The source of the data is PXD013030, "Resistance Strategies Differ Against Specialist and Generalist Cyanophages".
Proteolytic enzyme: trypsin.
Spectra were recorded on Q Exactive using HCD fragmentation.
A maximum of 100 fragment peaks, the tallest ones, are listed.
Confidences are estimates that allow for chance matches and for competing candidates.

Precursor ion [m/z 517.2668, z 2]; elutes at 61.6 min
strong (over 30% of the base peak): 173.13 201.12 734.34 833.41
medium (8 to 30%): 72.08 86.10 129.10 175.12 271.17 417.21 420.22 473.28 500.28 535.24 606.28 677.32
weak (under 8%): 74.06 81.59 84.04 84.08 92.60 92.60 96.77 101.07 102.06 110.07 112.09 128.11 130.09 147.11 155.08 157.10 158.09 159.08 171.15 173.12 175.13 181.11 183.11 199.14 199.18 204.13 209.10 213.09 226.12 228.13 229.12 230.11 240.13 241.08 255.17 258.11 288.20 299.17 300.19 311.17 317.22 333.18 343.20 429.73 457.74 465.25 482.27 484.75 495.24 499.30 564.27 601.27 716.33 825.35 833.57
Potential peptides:
1. TVVGAADSASR (0.99)
Formula: C41H72N14O17 | Calculated mass: 1032.5200 Da | Precursor mass error: -0.9 ppm | Intensity explained: 75% | Residues whose order the peaks leave open: T1-V2, A9-S10
Marked peaks: {"72.08": "immonium V", "74.06": "a1", "112.09": "immonium R-NH3", "129.10": "internal-VG-CO", "157.10": "internal-VG", "158.09": "y1-NH3", "159.08": "internal-SA", "171.15": "internal-VV-CO", "173.13": "a2", "175.12": "y1", "183.11": "b2-H2O", "199.14": "internal-VV", "201.12": "b2", "228.13": "internal-VGA", "258.11": "internal-AAD", "300.19": "b3", "333.18": "y3", "417.21": "y9 2+", "420.22": "y4", "457.74": "y10-H2O 2+", "535.24": "y5", "606.28": "y6", "677.32": "y7", "716.33": "y8-H2O", "734.34": "y8", "833.41": "y9"}